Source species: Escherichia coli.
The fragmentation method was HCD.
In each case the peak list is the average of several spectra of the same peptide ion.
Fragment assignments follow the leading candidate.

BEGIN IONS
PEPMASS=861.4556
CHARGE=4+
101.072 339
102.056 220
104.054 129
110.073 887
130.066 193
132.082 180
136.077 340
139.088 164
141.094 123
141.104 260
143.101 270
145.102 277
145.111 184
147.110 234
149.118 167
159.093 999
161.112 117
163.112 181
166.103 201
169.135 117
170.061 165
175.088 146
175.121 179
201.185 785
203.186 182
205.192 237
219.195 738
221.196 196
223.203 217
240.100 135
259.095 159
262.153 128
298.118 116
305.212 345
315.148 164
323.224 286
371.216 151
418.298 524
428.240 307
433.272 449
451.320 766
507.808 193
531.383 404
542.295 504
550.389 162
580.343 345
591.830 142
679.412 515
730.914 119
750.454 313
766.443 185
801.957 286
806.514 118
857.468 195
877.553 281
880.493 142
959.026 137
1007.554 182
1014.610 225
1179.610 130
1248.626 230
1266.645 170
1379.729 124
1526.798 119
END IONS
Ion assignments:
m/z 101.072: immonium Q
m/z 102.056: immonium E
m/z 110.073: immonium H
m/z 159.093: immonium W
m/z 305.212: tag ion
m/z 315.148: WQ internal
m/z 433.272: b1
m/z 451.320: y1
m/z 507.808: y6++
m/z 550.389: y2
m/z 580.343: b2
m/z 679.412: b3
m/z 730.914: y10++
m/z 750.454: b4
m/z 766.443: y11++
m/z 801.957: y12++
m/z 806.514: y4
m/z 857.468: y13-NH3++
m/z 877.553: y5
m/z 959.026: y14++
m/z 1007.554: b6
m/z 1014.610: y6
m/z 1179.610: b8
m/z 1248.626: b9-H2O
m/z 1266.645: b9
m/z 1379.729: b10
m/z 1526.798: b11
Candidates, best first:
- [iTRAQ8plex]-QFVAEQGDSLFWQAAFDALHAQQVK[iTRAQ8plex] (confidence 99%)
Mods: an iTRAQ 8-plex tag on the N-terminus and an iTRAQ 8-plex tag on K25
Formula: C144[13C]14H236N40[15N]2O44
Calculated monoisotopic mass: 3441.7931 Da
Share of listed intensity explained: 48%
From protein: 4-alpha-glucanotransferase (malQ, P15977)
Residues: 283-307
Protein's organism: Escherichia coli
Stretches of unproven order: E5-Q6, G7-D8, W12-Q13, F16-L19